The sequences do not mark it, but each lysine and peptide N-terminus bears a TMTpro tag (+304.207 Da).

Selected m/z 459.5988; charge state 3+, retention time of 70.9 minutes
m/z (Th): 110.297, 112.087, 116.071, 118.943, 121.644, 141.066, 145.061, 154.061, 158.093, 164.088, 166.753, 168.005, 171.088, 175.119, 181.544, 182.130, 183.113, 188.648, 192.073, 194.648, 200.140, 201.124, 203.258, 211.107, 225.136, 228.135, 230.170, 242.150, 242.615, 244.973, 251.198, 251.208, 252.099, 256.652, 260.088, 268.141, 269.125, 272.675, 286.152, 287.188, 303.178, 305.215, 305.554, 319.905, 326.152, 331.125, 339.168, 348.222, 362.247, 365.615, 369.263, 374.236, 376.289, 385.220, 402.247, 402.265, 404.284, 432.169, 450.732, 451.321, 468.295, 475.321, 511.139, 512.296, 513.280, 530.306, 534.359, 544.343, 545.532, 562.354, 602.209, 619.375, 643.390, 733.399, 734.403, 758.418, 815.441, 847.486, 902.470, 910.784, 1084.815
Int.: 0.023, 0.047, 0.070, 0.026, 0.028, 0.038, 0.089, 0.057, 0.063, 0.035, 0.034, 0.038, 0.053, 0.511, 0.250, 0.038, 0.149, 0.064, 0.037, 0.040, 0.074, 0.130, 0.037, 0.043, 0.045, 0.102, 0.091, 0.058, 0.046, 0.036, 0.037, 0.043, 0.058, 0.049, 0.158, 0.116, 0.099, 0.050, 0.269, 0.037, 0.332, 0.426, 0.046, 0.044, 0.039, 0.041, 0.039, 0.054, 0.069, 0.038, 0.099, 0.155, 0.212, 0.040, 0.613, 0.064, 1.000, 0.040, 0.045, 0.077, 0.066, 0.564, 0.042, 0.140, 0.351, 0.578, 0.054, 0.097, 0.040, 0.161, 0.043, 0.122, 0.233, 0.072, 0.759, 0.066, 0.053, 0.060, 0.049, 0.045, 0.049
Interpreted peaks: 404.284 = b1, 734.403 = b5, 402.247 = y3, 530.306 = y4, 475.321 = b2, 175.119 = y1, 305.215 = tag ion, 513.280 = y4-NH3, 303.178 = y2, 286.152 = y2-NH3, 643.390 = y5, 376.289 = a1, 562.354 = b3, 260.088 = int SGD, 512.296 = y4-H2O, 619.375 = b4, 228.135 = int QV, 544.343 = b3-H2O, 145.061 = int SG, 200.140 = int QV-CO, 758.418 = y6, 158.093 = y1-NH3, 847.486 = b6, 242.150 = int LQ, 534.359 = a3, 815.441 = y7, 902.470 = y8, 112.087 = imm(R-NH3), 331.125 = int ASGD, 385.220 = y3-NH3
Plausible peptides: {"VASGDLQVQR": "99%"}
Molecular formula: C52[13C]7H102N16[15N]2O19
From protein: Immunoglobulin superfamily member 8 (Igsf8, Q8R366)
Position in protein: 93-102
Species: Mus musculus
Neutral mass: 1375.775 Da
Order taken from the database: none

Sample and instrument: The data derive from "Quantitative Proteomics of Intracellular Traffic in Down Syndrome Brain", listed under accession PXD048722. Sample origin: Mus musculus. Recorded for this sample: strain: Ts65Dn x B6C3F1 offspring; material: cerebral cortex synaptic fraction; extract: Triton-insoluble synaptic fraction. The protease used was trypsin. Recorded on Orbitrap Fusion.